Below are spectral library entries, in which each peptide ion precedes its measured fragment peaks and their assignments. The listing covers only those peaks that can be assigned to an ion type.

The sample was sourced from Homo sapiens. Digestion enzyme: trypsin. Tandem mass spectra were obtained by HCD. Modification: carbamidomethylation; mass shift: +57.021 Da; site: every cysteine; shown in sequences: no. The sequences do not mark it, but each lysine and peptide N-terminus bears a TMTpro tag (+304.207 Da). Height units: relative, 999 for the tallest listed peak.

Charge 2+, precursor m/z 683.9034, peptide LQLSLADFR
mz 112.087 intensity 19 [immonium R-NH3]
mz 120.081 intensity 96 [immonium F]
mz 158.092 intensity 50 [y1-NH3]
mz 175.119 intensity 170 [y1]
mz 201.124 intensity 11 [internal-LS]
mz 242.150 intensity 16 [internal-QL]
mz 305.161 intensity 80 [y2-NH3]
mz 305.215 intensity 48 [tag ion]
mz 311.172 intensity 12 [y5(2+)]
mz 322.187 intensity 999 [y2]
mz 329.182 intensity 11 [internal-QLS]
mz 390.305 intensity 49 [a1]
mz 418.300 intensity 118 [b1]
mz 420.187 intensity 21 [y3-NH3]
mz 437.214 intensity 20 [y3]
mz 508.250 intensity 13 [y4]
mz 518.363 intensity 12 [a2]
mz 546.358 intensity 118 [b2]
mz 621.336 intensity 14 [y5]
mz 631.446 intensity 16 [a3]
mz 659.443 intensity 67 [b3]
mz 708.367 intensity 32 [y6]
mz 728.464 intensity 42 [b4-H2O]
mz 746.474 intensity 86 [b4]
mz 821.450 intensity 35 [y7]
mz 841.547 intensity 18 [b5-H2O]
mz 859.560 intensity 29 [b5]
mz 930.596 intensity 20 [b6]
mz 932.483 intensity 14 [y8-NH3]
mz 949.509 intensity 52 [y8]
mz 1045.622 intensity 122 [b7]
P(correct): 0.99

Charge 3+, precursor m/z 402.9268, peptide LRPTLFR
mz 112.087 intensity 327 [immonium R-NH3]
mz 120.081 intensity 631 [immonium F]
mz 158.092 intensity 241 [y1-NH3]
mz 171.112 intensity 85 [internal-PT-CO]
mz 175.119 intensity 835 [y1]
mz 181.097 intensity 57 [internal-PT-H2O]
mz 199.107 intensity 79 [internal-PT]
mz 287.703 intensity 184 [b2(2+)]
mz 305.161 intensity 206 [y2-NH3]
mz 305.215 intensity 304 [tag ion]
mz 317.189 intensity 131 [y5(2+)]
mz 322.186 intensity 139 [y2]
mz 386.726 intensity 56 [y6-NH3(2+)]
mz 386.753 intensity 73 [b4(2+)]
mz 390.304 intensity 193 [a1]
mz 418.299 intensity 604 [b1]
mz 435.270 intensity 148 [y3]
mz 443.299 intensity 82 [b5(2+)]
mz 536.317 intensity 209 [y4]
mz 557.373 intensity 189 [b2-NH3]
mz 615.359 intensity 77 [y5-H2O]
mz 616.342 intensity 92 [y5-NH3]
mz 633.369 intensity 999 [y5]
mz 772.442 intensity 263 [y6-NH3]
P(correct): 0.99

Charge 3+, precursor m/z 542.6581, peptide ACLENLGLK
mz 143.118 intensity 64 [internal-LG-CO]
mz 171.113 intensity 30 [internal-LG]
mz 200.139 intensity 115 [internal-NL-CO]
mz 226.082 intensity 116 [internal-EN-H2O]
mz 228.134 intensity 85 [internal-NL]
mz 243.134 intensity 72 [internal-LE]
mz 244.093 intensity 65 [internal-EN]
mz 305.216 intensity 101 [tag ion]
mz 348.258 intensity 31 [a1]
mz 357.176 intensity 30 [internal-LEN]
mz 376.253 intensity 268 [b1]
mz 451.322 intensity 999 [y1]
mz 508.290 intensity 87 [a2]
mz 536.284 intensity 983 [b2]
mz 564.406 intensity 376 [y2]
mz 621.372 intensity 105 [a3]
mz 621.428 intensity 865 [y3]
mz 649.368 intensity 612 [b3]
mz 734.512 intensity 66 [y4]
mz 750.416 intensity 91 [a4]
mz 778.410 intensity 600 [b4]
mz 848.554 intensity 41 [y5]
mz 864.458 intensity 89 [a5]
mz 874.442 intensity 30 [b5-H2O]
mz 875.431 intensity 33 [b5-NH3]
mz 892.454 intensity 587 [b5]
mz 1045.532 intensity 58 [b7-NH3]
mz 1062.560 intensity 46 [b7]
P(correct): 0.99

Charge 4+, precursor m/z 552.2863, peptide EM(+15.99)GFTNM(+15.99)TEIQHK
mz 110.071 intensity 425 [immonium H]
mz 120.081 intensity 999 [immonium F]
mz 205.064 intensity 42 [internal-M(+15.99)G]
mz 216.098 intensity 42 [internal-TN]
mz 262.085 intensity 37 [internal-NM(+15.99)]
mz 294.694 intensity 101 [y2(2+)]
mz 305.215 intensity 224 [tag ion]
mz 350.209 intensity 88 [y3-NH3(2+)]
mz 406.264 intensity 72 [a1]
mz 415.266 intensity 41 [y4(2+)]
mz 434.258 intensity 311 [b1]
mz 451.320 intensity 558 [y1]
mz 470.778 intensity 34 [y5-H2O(2+)]
mz 479.788 intensity 37 [y5(2+)]
mz 517.295 intensity 45 [b2-CH4SO]
mz 521.303 intensity 35 [y6-H2O(2+)]
mz 521.806 intensity 35 [y6-H2O(2+) isotope]
mz 530.311 intensity 52 [y6(2+)]
mz 574.317 intensity 130 [b3-CH4SO]
mz 581.294 intensity 94 [b2]
mz 588.379 intensity 271 [y2]
mz 638.314 intensity 385 [b3]
mz 698.427 intensity 40 [y3-H2O]
mz 699.413 intensity 74 [y3-NH3]
mz 711.371 intensity 45 [y9(2+)]
mz 716.439 intensity 63 [y3]
mz 757.387 intensity 44 [a4]
mz 785.378 intensity 40 [b4]
mz 829.518 intensity 64 [y4]
P(correct): 0.99

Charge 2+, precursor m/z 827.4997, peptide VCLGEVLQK
mz 305.215 intensity 742 [tag ion]
mz 376.289 intensity 446 [a1]
mz 404.284 intensity 951 [b1]
mz 451.321 intensity 999 [y1]
mz 460.184 intensity 91 [internal-CLGE]
mz 489.301 intensity 172 [y6(2+)]
mz 536.325 intensity 82 [a2]
mz 562.355 intensity 87 [y2-NH3]
mz 564.315 intensity 389 [b2]
mz 579.378 intensity 488 [y2]
mz 649.404 intensity 167 [a3]
mz 677.398 intensity 273 [b3]
mz 692.463 intensity 580 [y3]
mz 734.421 intensity 242 [b4]
mz 791.533 intensity 190 [y4]
mz 835.470 intensity 154 [a5]
mz 863.462 intensity 864 [b5]
mz 934.541 intensity 102 [a6]
mz 962.529 intensity 744 [b6]
mz 977.595 intensity 344 [y6]
mz 1075.615 intensity 419 [b7]
mz 1090.682 intensity 107 [y7]
mz 1203.678 intensity 181 [b8]
mz 1250.705 intensity 259 [y8]
P(correct): 0.99